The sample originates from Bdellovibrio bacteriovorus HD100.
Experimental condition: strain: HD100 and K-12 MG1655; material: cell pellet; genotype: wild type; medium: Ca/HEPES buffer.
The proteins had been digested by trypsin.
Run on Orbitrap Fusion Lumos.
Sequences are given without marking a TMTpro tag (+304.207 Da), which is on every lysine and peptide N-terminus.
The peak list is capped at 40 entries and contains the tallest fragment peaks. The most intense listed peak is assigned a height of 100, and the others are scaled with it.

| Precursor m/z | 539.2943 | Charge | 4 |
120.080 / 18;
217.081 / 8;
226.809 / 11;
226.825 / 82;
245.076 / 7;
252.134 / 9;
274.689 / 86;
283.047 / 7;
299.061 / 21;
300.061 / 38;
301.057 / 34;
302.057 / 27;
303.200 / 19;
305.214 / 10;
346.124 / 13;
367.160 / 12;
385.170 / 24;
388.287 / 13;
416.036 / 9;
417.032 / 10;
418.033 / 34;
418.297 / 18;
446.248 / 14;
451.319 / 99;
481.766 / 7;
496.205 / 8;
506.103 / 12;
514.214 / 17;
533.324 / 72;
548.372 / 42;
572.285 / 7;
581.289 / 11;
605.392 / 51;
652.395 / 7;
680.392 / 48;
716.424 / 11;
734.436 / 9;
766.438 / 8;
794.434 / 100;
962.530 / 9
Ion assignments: y1 451.319; y2 548.372; y2 2+ 274.689; y3 605.392; y3 2+ 303.200; y4 734.436; b1 418.297; b2 533.324; b3 680.392; b4 794.434; b6 962.530; y4-H2O 716.424; a3 652.395; a4 766.438; internal TD 217.081; internal DE 245.076; internal TDE 346.124; internal PATD 385.170; internal PATDE 514.214; Imm-F 120.080; whole tag 305.214
Likeliest peptide: LDFNPATDELEGPK, secure, 99%
Modifications: only the fixed ones; Elemental formula: C84[13C]14H154N18[15N]4O31; Calculated monoisotopic mass: 2153.1501 Da; Precursor mass error: -1.0 ppm; Cleavages seen: 9 of 13; Source protein: Aconitate hydratase A (leuC, Q6MJJ3); Observed mass: 2153.148 Da